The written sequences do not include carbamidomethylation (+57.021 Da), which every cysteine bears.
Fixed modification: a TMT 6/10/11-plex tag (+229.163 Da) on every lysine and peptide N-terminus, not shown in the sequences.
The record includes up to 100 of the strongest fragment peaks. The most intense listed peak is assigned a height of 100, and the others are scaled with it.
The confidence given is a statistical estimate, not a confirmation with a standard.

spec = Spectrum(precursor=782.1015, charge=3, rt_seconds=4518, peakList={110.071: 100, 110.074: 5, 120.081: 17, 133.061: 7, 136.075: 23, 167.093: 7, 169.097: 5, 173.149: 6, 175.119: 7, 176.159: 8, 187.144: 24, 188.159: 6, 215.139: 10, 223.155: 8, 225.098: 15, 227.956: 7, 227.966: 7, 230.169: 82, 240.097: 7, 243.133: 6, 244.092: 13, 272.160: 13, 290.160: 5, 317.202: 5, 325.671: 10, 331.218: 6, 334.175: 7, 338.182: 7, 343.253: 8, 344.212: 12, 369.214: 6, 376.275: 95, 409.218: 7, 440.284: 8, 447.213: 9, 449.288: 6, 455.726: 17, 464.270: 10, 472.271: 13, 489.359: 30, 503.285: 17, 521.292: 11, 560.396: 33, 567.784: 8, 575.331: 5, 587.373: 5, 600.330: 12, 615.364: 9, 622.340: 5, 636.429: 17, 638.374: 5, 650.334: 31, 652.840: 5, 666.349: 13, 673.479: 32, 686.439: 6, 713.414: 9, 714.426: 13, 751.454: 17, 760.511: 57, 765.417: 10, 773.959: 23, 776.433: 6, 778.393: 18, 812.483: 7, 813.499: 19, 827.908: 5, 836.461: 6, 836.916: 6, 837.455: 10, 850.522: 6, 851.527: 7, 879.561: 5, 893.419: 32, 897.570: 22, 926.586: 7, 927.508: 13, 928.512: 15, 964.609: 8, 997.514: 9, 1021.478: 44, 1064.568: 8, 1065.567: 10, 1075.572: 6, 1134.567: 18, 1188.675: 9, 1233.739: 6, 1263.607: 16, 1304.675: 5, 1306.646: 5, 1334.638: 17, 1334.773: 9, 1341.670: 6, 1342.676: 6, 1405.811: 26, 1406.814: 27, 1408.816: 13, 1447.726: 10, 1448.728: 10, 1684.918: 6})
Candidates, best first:
1) SFGEQDQLEALHSLAIK | confident, 99%
Modified residues: only the fixed ones
Share of listed intensity explained: 56%
Organism: Drosophila melanogaster
Neutral mass: 2343.283 Da
Order taken from the database: none
Interpreted peaks: H immonium (110.071); F immonium (120.081); int(LE-CO) (215.139); int(HS) (225.098); cleaved tag (230.169); int(LE) (243.133); int(QD) (244.092); int(SLA) (272.160); b(1) (317.202); int(LHS) (338.182); y(1) (376.275); int(ALHS) (409.218); y(6)-H2O++ (440.284); y(6)++ (449.288); b(2) (464.270); y(2) (489.359); b(3)-H2O (503.285); b(3) (521.292); y(3) (560.396); a(4) (622.340); b(4) (650.334); y(4) (673.479); y(5) (760.511); p-NH3+++ (776.433); b(5) (778.393); y(6)-H2O (879.561); b(6) (893.419); y(6) (897.570); b(7) (1021.478); b(8) (1134.567); b(9) (1263.607); a(10) (1306.646); b(10) (1334.638); b(11) (1447.726); b(11) M+1 (1448.728)

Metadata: Sample from Drosophila melanogaster. The sample: material: embryos; time: 18-24 h after egg laying; extract: anti-HA immunoprecipitation; mixed conditions: BRWD3-HA IP and Oregon-R control IP, 3 replicates each. The digestion used trypsin. MS2 spectra: HCD, acquired on Orbitrap Fusion.